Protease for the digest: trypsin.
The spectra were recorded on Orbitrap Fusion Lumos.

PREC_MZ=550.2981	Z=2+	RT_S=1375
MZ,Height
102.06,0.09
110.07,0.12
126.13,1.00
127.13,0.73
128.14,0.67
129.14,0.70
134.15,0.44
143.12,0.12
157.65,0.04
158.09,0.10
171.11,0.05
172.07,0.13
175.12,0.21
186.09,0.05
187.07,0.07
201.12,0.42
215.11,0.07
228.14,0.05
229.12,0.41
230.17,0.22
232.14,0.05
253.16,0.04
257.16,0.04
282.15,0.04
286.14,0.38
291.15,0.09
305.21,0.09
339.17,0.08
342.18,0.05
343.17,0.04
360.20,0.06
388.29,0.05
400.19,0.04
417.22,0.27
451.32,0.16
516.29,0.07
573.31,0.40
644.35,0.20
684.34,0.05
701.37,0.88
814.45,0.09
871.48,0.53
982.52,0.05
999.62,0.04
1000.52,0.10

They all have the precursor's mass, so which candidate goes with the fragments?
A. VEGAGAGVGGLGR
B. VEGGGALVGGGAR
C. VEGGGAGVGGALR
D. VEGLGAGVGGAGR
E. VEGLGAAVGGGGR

The peptide is VEGLGAGVGGAGR (D). Match counts for b and y ions: 7 for A, 9 for B, 7 for C, 13 for D and 10 for E.

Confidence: confident, 99%
Fragment assignments:
102.06: imm E
143.12: int. GL-CO
158.09: y1-NH3
171.11: int. GL
175.12: y1
186.09: int. GAG
187.07: int. EG
201.12: a2
215.11: y2-NH3
228.14: int. GLG
229.12: b2
232.14: y2
286.14: b3
343.17: y4-NH3
360.20: y4
400.19: y5-NH3
417.22: y5
516.29: y6
573.31: y7
644.35: y8
684.34: y9-NH3
701.37: y9
814.45: y10
871.48: y11
982.52: y12-H2O
1000.52: y12